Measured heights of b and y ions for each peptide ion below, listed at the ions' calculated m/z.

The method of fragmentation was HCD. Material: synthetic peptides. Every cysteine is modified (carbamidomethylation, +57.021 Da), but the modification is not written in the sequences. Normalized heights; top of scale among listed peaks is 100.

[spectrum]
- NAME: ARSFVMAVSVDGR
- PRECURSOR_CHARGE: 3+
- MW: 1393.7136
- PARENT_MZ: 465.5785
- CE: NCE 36
"ProductMz","rel. int.","ion"
"158.092","17.0","b3^2"
"175.119","44.6","y1"
"232.140","100.0","y2"
"347.167","32.1","y3"
"446.236","21.8","y4"
"462.246","18.3","b4"
"533.268","95.7","y5"
"561.314","58.6","b5"
"632.336","35.2","y6"
"692.355","48.7","b6"
"703.373","22.9","y7"
"763.392","43.8","b7"

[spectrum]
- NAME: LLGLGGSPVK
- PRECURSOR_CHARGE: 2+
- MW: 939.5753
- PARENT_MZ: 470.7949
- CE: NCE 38
"ProductMz","rel. int.","ion"
"147.113","57.6","y1"
"227.175","38.4","b2"
"246.181","6.0","y2"
"284.197","23.1","b3"
"343.234","66.7","y3"
"430.266","11.9","y4"
"487.287","9.1","y5"
"544.309","51.6","y6"
"657.393","11.7","y7"
"714.414","100.0","y8"
"827.499","18.2","y9"

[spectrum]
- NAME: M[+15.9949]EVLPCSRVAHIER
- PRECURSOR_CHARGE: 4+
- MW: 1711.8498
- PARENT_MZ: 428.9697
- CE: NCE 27
"ProductMz","rel. int.","ion"
"175.119","5.4","y1"
"209.126","2.7","y3^2"
"277.085","4.3","b2"
"277.656","2.2","y4^2"
"304.162","6.3","y2"
"323.186","0.5","y8^3"
"376.154","4.7","b3"
"376.529","2.4","y9^3"
"408.880","100.0","y10^3"
"417.246","13.5","y3"
"446.575","19.7","y11^3"
"479.598","1.5","y12^3"
"484.275","6.0","y8^2"
"489.238","0.6","b4"
"554.305","2.0","y4"
"564.291","15.9","y9^2"
"580.284","1.2","b10^2"
"612.817","93.1","y10^2"
"625.342","1.0","y5"
"669.359","8.2","y11^2"

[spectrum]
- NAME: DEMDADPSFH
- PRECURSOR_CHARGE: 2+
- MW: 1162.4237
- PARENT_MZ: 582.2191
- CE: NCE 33
"ProductMz","rel. int.","ion"
"156.077","100.0","y1"
"245.077","35.3","b2"
"303.145","7.8","y2"
"376.117","1.3","b3"
"390.177","3.1","y3"
"487.230","39.5","y4"
"491.144","1.4","b4"
"602.257","5.0","y5"
"673.294","6.8","y6"
"788.321","12.4","y7"
"919.361","6.3","y8"

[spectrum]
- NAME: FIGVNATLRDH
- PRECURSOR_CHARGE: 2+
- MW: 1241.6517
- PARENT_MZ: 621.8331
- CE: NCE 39
"ProductMz","rel. int.","ion"
"156.077","42.8","y1"
"261.160","63.5","b2"
"271.104","16.7","y2"
"318.181","62.0","b3"
"321.172","2.0","y5^2"
"356.690","2.7","y6^2"
"413.712","7.2","y7^2"
"417.250","1.2","b4"
"427.205","11.3","y3"
"463.246","1.7","y8^2"
"491.757","3.7","y9^2"
"540.289","17.8","y4"
"548.299","1.2","y10^2"
"602.330","1.1","b6"
"641.337","33.3","y5"
"712.374","36.5","y6"
"826.417","78.2","y7"
"925.485","10.8","y8"
"982.506","100.0","y9"
"1087.589","1.7","b10"
"1095.591","4.3","y10"

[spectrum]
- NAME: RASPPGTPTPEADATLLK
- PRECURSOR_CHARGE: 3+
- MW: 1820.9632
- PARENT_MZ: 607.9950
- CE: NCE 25
"ProductMz","rel. int.","ion"
"147.113","2.4","y1"
"206.619","1.7","b4^2"
"228.146","0.9","b2"
"255.145","1.4","b5^2"
"260.197","1.4","y2"
"283.656","1.1","b6^2"
"315.178","2.8","b3"
"334.180","9.1","b7^2"
"373.281","0.7","y3"
"382.706","9.3","b8^2"
"412.230","1.1","b4"
"433.230","13.2","b9^2"
"474.329","1.2","y4"
"479.266","100.0","y9^2"
"481.756","0.3","b10^2"
"529.790","2.1","y10^2"
"545.366","2.6","y5"
"546.278","0.5","b11^2"
"566.305","12.2","b6"
"578.316","35.3","y11^2"
"581.796","0.3","b12^2"
"628.840","1.5","y12^2"
"660.393","3.4","y6"
"667.352","86.9","b7"
"725.352","0.3","b15^2"
"731.430","7.9","y7"
"754.404","0.3","y15^2"
"764.405","1.0","b8"
"781.894","0.6","b16^2"
"860.472","4.8","y8"
"865.453","24.2","b9"
"957.525","68.4","y9"
"1058.573","6.5","y10"
"1155.626","9.8","y11"
"1313.695","0.3","y13"

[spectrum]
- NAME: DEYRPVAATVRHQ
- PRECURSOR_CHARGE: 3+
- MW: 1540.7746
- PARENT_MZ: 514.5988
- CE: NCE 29
"ProductMz","rel. int.","ion"
"147.076","76.0","y1"
"220.622","2.8","y3^2"
"245.077","64.7","b2"
"270.156","15.4","y4^2"
"282.624","20.1","b4^2"
"284.135","19.6","y2"
"320.680","65.4","y5^2"
"331.151","34.8","b5^2"
"356.198","62.6","y6^2"
"380.685","19.5","b6^2"
"391.717","26.2","y7^2"
"408.140","1.5","b3"
"416.203","37.2","b7^2"
"440.236","42.1","y3"
"451.722","16.2","b8^2"
"489.778","14.1","y9^2"
"502.246","8.2","b9^2"
"539.305","62.8","y4"
"564.241","30.8","b4"
"567.828","16.2","y10^2"
"629.831","33.8","b11^2"
"640.353","96.3","y5"
"649.360","100.0","y11^2"
"661.294","2.4","b5"
"698.360","52.8","b12^2"
"711.390","47.1","y6"
"713.881","6.4","y12^2"
"760.362","32.3","b6"
"782.427","25.3","y7"
"831.400","45.1","b7"
"881.495","2.8","y8"
"902.437","23.2","b8"
"978.548","4.3","y9"
"1003.484","6.2","b9"
"1102.553","0.9","b10"
"1258.654","0.9","b11"

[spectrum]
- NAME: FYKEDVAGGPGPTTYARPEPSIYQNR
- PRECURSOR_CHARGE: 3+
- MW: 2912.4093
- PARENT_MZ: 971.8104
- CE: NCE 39
"ProductMz","rel. int.","ion"
"175.119","60.2","y1"
"289.162","14.0","y2"
"311.139","10.3","b2"
"417.220","15.4","y3"
"427.208","3.6","b7^2"
"439.230","10.6","y7^2"
"439.234","10.6","b3"
"568.277","32.7","b4"
"580.284","20.3","y4"
"630.328","6.0","y10^2"
"665.847","6.3","y11^2"
"683.304","18.5","b5"
"693.368","6.3","y5"
"747.378","12.0","y12^2"
"780.400","5.2","y6"
"782.372","6.7","b6"
"797.902","7.5","y13^2"
"877.453","98.3","y7"
"896.952","14.6","y15^2"
"925.463","9.3","y16^2"
"973.990","39.8","y17^2"
"1002.500","24.6","y18^2"
"1006.495","4.9","y8"
"1031.011","89.3","y19^2"
"1066.530","100.0","y20^2"
"1067.516","22.6","b20^2"
"1103.548","92.0","y9"
"1116.064","40.8","y21^2"
"1173.577","28.0","y22^2"
"1238.099","25.3","y23^2"
"1302.146","7.8","y24^2"

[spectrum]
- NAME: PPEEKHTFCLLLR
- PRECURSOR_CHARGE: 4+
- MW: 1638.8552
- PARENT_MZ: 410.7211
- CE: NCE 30
"ProductMz","rel. int.","ion"
"144.605","0.8","y2^2"
"175.119","37.9","y1"
"195.113","2.1","b2"
"201.147","2.3","y3^2"
"257.689","0.6","y4^2"
"288.203","100.0","y2"
"324.155","2.2","b3"
"337.705","0.7","y5^2"
"359.680","0.7","b6^2"
"376.171","3.3","b9^3"
"401.287","85.1","y3"
"453.198","3.1","b4"
"483.738","6.9","b8^2"
"514.371","16.7","y4"
"514.941","1.7","y12^3"
"563.753","27.4","b9^2"
"581.293","2.1","b5"
"620.295","9.5","b10^2"
"674.402","5.9","y5"
"718.352","0.6","b6"
"723.382","1.1","y11^2"

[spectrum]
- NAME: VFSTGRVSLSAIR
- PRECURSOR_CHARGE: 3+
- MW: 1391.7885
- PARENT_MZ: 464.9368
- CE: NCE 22
"ProductMz","rel. int.","ion"
"175.119","0.3","y1"
"247.144","10.5","b2"
"280.182","0.1","y5^2"
"334.176","0.9","b3"
"359.240","0.2","y3"
"446.272","1.3","y4"
"479.793","2.4","y9^2"
"530.317","5.7","y10^2"
"559.356","0.5","y5"
"573.833","100.0","y11^2"
"646.388","0.2","y6"
"647.367","25.9","y12^2"

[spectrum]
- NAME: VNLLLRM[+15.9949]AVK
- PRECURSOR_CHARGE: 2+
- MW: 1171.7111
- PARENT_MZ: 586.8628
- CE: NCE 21
"ProductMz","rel. int.","ion"
"147.113","74.8","y1"
"214.119","29.3","b2"
"246.181","9.7","y2"
"327.203","20.4","b3"
"440.287","7.5","b4"
"464.276","44.7","b8^2"
"480.307","24.2","y8^2"
"513.810","44.8","b9^2"
"537.329","20.2","y9^2"
"733.439","17.5","y6"
"846.523","10.0","y7"
"927.544","36.9","b8"
"959.607","8.4","y8"
"1026.613","100.0","b9"

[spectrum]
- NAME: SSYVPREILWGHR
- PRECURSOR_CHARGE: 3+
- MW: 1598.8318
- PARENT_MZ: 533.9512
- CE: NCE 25
"ProductMz","rel. int.","ion"
"156.593","0.2","y2^2"
"175.071","19.2","b2"
"175.119","2.7","y1"
"185.103","0.6","y3^2"
"278.143","6.5","y4^2"
"312.178","1.2","y2"
"334.685","3.5","y5^2"
"338.135","14.6","b3"
"369.199","9.7","y3"
"391.227","0.6","y6^2"
"410.203","1.4","b7^2"
"437.203","5.1","b4"
"455.748","0.2","y7^2"
"466.745","2.0","b8^2"
"523.287","1.3","b9^2"
"533.799","5.1","y8^2"
"555.279","18.6","y4"
"582.325","100.0","y9^2"
"616.327","1.0","b10^2"
"631.859","42.5","y10^2"
"644.838","0.2","b11^2"
"668.363","5.8","y5"
"690.357","0.2","b6"
"713.391","99.2","y11^2"
"756.907","14.6","y12^2"
"781.447","0.4","y6"
"819.400","2.3","b7"
"910.489","0.3","y7"
"932.484","4.9","b8"
"1045.568","4.6","b9"